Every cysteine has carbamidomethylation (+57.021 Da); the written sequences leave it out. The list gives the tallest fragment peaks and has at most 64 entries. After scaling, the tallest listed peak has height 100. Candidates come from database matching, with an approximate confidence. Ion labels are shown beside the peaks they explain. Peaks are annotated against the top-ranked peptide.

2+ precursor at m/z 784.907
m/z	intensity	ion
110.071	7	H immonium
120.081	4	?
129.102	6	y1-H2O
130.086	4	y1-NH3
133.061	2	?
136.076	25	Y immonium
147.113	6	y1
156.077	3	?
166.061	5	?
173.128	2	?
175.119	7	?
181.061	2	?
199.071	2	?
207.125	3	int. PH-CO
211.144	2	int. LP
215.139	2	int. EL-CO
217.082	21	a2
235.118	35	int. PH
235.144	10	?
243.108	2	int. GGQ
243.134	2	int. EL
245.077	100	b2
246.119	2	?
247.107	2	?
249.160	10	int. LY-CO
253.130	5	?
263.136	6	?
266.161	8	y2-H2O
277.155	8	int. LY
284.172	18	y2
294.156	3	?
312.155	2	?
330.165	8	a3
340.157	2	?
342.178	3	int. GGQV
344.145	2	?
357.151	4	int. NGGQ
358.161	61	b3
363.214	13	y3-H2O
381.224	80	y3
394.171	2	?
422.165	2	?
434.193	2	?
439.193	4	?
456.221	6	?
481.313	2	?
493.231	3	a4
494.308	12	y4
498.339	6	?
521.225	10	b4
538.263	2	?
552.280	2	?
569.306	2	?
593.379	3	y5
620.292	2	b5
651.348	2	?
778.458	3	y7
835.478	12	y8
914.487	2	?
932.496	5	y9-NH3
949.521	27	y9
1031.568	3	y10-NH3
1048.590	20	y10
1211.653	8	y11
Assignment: DELYVNGGQVLPHK, probability 0.99
Modifications: none
Elemental formula: C70H109N19O22
Theoretical neutral mass: 1567.7995 Da
Intensity explained: 85%
Bond coverage: 11 of 13

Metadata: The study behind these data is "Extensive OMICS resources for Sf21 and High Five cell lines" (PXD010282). The study's record names Spodoptera frugiperda and Trichoplusia ni. Experimental condition: strain: Sf21; material: cells; extract: tryptic peptides, high pH reversed-phase prefractionated; method: MaxQuant Andromeda peak list, HCD FTMS. Proteins were proteolysed with trypsin. Charge deconvolution was applied to those fragments whose charge was readable.